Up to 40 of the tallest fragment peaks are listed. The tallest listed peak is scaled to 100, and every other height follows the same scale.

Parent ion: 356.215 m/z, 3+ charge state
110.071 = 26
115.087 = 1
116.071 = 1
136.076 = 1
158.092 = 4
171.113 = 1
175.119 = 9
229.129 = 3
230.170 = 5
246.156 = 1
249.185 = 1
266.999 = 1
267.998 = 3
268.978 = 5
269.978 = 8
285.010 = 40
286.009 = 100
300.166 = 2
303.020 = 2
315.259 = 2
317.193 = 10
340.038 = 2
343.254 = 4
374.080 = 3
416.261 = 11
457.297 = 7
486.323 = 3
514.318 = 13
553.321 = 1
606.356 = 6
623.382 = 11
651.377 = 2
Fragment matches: y(1) +R 175.119, y(2) +A 246.156, y(3) +A 317.193, y(4) +V 416.261, y(5) +H 553.321, b(1) +(tmt)-I 343.254, b(2) +N 457.297, b(3) +G 514.318, b(4) +H 651.377, y(1)-NH3 158.092, y(2)-NH3 229.129, y(3)-NH3 300.166, a(1) 315.259, a(3) 486.323, a(4) 623.382, imm(H) 110.071, cleaved tag 230.170
Peptide: (tmt)-INGHVAAR
ID confidence: confident, 99%
Modifications: a TMT 6/10/11-plex tag on the N-terminus; Theoretical neutral mass: 1065.6246 Da; Matched intensity: 40%; From protein: Branched-chain alpha-ketoacid dehydrogenase kinase (BCKDK, O14874); Order not shown by the fragments: none

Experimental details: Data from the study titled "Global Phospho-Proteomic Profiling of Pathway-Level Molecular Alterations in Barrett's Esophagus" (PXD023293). Species: Homo sapiens. Experimental condition: material: esophageal biopsy; multiplexed: Barrett's esophagus, paired adjacent normal and non-Barrett's control biopsies. Protease: trypsin. Recorded on Q Exactive HF-X. Processing: isotope clusters collapsed and converted to charge 1; other peaks left as measured.